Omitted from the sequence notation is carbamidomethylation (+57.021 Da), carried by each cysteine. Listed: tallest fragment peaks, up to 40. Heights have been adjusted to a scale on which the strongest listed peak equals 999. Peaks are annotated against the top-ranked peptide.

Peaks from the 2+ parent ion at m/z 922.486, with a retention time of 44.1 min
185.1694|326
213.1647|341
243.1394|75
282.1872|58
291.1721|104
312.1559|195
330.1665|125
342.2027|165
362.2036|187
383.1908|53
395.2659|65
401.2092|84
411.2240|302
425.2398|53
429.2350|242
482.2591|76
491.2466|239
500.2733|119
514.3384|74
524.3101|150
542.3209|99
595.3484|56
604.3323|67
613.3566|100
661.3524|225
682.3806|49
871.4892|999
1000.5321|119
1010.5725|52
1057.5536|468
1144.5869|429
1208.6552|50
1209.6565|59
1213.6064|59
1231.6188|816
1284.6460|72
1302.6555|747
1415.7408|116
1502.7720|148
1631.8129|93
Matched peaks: 362.2036 y4, 491.2466 y5, 604.3323 y6, 661.3524 y7, 871.4892 y9, 1000.5321 y10, 1057.5536 y11, 1144.5869 y12, 1231.6188 y13, 1302.6555 y14, 1415.7408 y15, 1502.7720 y16, 1631.8129 y17, 342.2027 b3, 429.2350 b4, 542.3209 b5, 613.3566 b6, 1213.6064 y13-H2O, 1284.6460 y14-H2O, 411.2240 b4-H2O, 524.3101 b5-H2O, 595.3484 b6-H2O, 682.3806 b7-H2O, 312.1559 internal-IES-H2O, 330.1665 internal-IES, 401.2092 internal-ESLA
Candidate: VIESLASSGEPLGLEAGSK
Match probability: 99%
Chemical formula: C79H134N20O30 | Calculated monoisotopic mass: 1842.9575 Da | Share of listed intensity explained: 81% | Organism: Photorhabdus laumondii | Neutral mass: 1842.957 Da | Order not shown by the fragments: V1-I2, P11-L12, A16-K19

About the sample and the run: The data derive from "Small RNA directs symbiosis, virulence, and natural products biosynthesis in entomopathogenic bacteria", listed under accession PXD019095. The analysed material came from Photorhabdus laumondii. Proteolysis: trypsin. The data come from Q Exactive.